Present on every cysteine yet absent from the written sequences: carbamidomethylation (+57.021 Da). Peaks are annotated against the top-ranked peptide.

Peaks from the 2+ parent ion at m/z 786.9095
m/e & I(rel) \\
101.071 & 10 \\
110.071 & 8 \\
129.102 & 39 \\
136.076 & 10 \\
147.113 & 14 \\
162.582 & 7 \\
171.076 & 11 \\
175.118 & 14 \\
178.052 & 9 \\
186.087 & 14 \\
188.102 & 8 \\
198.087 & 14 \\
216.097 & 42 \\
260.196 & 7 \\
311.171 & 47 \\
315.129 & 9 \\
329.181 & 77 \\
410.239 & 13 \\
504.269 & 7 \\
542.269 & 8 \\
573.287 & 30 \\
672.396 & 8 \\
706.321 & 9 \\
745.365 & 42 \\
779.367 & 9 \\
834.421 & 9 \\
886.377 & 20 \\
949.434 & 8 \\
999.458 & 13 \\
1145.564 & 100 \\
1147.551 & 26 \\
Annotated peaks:
y1 +K	147.113
y2 +L	260.196
y4 +DE	504.269
y6 +SD	706.321
y7 +K	834.421
y8 +D	949.434
y10 +PV	1145.564
y10^2	573.287
b2 +QS	216.097
b3 +L	329.181
y1-H2O	129.102
b2-H2O	198.087
b3-H2O	311.171
b4-H2O	410.239
a1	101.071
a2	188.102
Peptide: QSLVPVDKSDDELK
Estimated confidence: near certain, 99%
PTMs: none | Chemical formula: C67H113N17O26 | Theoretical neutral mass: 1571.8043 Da | Bond coverage: 9 of 13 | Taxon: Homo sapiens

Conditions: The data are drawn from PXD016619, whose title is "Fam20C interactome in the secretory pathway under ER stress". The biological material was derived from Homo sapiens. Sample conditions: strain: HepG2; material: cells; genotype: FLAG-tagged Fam20C overexpression; extract: anti-FLAG immunoprecipitation, in-gel digest. The peptides result from digestion with trypsin. How were the spectra acquired? On Q Exactive, using HCD.